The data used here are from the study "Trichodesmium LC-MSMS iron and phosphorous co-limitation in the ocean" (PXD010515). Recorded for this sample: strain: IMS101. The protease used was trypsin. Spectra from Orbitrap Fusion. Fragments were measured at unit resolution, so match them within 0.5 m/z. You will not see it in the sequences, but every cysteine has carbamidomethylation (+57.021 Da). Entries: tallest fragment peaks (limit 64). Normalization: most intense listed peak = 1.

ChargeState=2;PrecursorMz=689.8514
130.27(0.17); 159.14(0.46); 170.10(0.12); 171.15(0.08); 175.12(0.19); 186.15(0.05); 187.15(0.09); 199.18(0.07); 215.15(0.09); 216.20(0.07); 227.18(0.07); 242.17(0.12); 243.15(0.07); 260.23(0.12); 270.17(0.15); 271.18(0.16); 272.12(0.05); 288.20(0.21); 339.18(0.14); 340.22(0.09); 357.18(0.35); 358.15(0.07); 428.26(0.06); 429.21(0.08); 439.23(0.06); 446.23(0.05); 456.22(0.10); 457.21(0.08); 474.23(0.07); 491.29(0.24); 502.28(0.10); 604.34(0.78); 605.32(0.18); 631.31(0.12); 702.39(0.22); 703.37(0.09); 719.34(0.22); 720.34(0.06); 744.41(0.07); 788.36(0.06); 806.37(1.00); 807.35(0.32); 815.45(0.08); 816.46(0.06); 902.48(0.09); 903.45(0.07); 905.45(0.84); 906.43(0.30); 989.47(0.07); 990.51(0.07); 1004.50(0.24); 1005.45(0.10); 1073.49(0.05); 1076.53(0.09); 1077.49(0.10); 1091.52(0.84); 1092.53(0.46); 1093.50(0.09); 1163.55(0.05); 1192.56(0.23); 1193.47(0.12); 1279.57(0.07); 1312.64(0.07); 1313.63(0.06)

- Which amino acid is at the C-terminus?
  Arginine, R.

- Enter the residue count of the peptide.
  Residues: 13.

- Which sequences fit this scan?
  WTSVVSDIGTASR
Probability: 99%
Close rivals: -

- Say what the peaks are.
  {"y1+": 175.12, "a2+": 260.23, "b2-H2O+": 270.17, "b2+": 288.20, "b3-H2O+": 357.18, "a4+": 446.23, "b4-H2O+": 456.22, "y5+": 491.29, "y6+": 604.34, "y6+ isotope": 605.32, "y7-NH3+": 702.39, "y7-NH3+ isotope": 703.37, "y7+": 719.34, "y7+ isotope": 720.34, "y8-H2O+": 788.36, "y8+": 806.37, "y8+ isotope": 807.35, "y9+": 905.45, "y9+ isotope": 906.43, "y10+": 1004.50, "y10+ isotope": 1005.45, "y11-H2O+": 1073.49, "y11+": 1091.52, "y11+ isotope": 1092.53, "y12+": 1192.56, "y12+ isotope": 1193.47}

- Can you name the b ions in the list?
  b2.

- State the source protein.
  peptidylprolyl isomerase (Tery_1312, Q116D7), residues 92 to 104.

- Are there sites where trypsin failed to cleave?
  None.

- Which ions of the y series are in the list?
  y1, y5, y6, y7, y8, y9, y10, y11 and y12.